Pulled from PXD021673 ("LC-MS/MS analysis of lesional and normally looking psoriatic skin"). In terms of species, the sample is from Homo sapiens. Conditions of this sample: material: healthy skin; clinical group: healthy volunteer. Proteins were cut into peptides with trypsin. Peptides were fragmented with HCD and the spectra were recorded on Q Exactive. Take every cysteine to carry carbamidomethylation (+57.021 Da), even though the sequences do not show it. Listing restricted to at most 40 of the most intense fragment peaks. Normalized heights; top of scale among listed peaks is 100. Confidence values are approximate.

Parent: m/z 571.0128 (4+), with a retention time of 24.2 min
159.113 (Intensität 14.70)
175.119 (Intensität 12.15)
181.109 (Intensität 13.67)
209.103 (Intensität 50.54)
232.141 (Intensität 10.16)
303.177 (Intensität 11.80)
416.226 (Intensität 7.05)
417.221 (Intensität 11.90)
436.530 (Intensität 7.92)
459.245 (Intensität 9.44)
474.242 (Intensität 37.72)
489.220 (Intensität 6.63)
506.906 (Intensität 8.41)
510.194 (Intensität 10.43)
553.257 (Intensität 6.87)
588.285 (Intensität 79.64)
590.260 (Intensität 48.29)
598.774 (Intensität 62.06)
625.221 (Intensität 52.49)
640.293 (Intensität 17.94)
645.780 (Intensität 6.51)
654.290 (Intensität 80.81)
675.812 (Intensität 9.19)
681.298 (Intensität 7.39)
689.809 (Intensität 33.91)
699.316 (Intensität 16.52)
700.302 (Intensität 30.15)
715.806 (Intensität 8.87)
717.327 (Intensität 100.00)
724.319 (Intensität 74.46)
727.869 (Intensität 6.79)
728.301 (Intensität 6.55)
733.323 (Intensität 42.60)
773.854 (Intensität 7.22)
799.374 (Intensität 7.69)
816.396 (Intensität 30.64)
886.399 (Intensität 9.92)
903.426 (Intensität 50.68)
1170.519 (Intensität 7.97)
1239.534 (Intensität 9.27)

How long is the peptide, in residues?
23 residues long.

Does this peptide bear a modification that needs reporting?
None.

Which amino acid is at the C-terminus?
R = arginine.

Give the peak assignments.
m/z 175.119: y1
m/z 232.141: y2
m/z 303.177: y3
m/z 417.221: y4
m/z 474.242: y5
m/z 588.285: y6
m/z 717.327: y7
m/z 816.396: y8
m/z 903.426: y9
m/z 209.103: b2
m/z 510.194: b5
m/z 625.221: b6
m/z 590.260: b12^2
m/z 654.290: b13^2
m/z 436.530: b13^3
m/z 689.809: b14^2
m/z 733.323: b15^2
m/z 489.220: b15^3
m/z 699.316: y7-18
m/z 700.302: y7-17
m/z 799.374: y8-17
m/z 886.399: y9-17
m/z 645.780: b13-17^2
m/z 681.298: b14-17^2
m/z 724.319: b15-18^2
m/z 773.854: b16-18^2
m/z 181.109: a2

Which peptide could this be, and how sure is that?
1. HAGEDDLGRGGNQASVENGNAGR [99%]

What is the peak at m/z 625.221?
The peak at m/z 625.221 comes from b6, that is, the first 6 residues (HAGEDD), charge 1+.

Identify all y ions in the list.
y1, y2, y3, y4, y5, y6, y7, y8 and y9.

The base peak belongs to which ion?
That peak, m/z 717.327, is y7: the last 7 residues (ENGNAGR), charge 1+.

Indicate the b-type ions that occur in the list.
b2, b5, b6, b12, b13, b14 and b15.